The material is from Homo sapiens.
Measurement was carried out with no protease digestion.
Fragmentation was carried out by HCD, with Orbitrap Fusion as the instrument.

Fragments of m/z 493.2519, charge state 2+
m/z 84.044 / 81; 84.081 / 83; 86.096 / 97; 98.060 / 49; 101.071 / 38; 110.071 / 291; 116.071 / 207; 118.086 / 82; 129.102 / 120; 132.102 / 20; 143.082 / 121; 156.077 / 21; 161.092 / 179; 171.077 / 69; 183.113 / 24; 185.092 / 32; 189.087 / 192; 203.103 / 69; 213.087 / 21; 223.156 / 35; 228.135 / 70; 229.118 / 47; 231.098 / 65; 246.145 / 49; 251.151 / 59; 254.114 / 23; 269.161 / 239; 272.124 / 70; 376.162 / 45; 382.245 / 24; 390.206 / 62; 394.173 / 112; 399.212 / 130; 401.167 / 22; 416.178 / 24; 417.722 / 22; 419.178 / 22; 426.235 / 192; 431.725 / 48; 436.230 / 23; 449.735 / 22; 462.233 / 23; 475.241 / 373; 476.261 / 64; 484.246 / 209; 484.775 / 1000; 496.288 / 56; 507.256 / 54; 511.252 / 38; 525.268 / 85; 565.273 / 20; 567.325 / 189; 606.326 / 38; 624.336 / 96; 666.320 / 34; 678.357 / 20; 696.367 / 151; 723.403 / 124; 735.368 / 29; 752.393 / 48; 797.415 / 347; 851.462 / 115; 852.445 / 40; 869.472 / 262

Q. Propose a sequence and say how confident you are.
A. STTEANIHL (0.99)

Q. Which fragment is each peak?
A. {"y1+": 132.102, "y2+": 269.161, "y3+": 382.245, "y4+": 496.288, "y5+": 567.325, "y6+": 696.367, "y7+": 797.415, "y7++": 399.212, "y8++": 449.735, "b2+": 189.087, "b4+": 419.178, "y2-H2O+": 251.151, "y6-H2O+": 678.357, "y7-H2O++": 390.206, "b2-H2O+": 171.077, "b3-H2O+": 272.124, "b4-H2O+": 401.167, "a2+": 161.092, "precursor-H2O++": 484.246, "int TEAN": 416.178, "int ANIH": 436.230, "imm. E-H2O": 84.044, "imm. L/I": 86.096, "imm. H": 110.071}

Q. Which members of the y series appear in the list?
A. y1, y2, y3, y4, y5, y6, y7 and y8.

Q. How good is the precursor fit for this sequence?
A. Theoretical m/z 493.2511; mass error +1.6 ppm.

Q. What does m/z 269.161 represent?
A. The peak at m/z 269.161 is y2+: the last 2 residues (HL), charge 1+.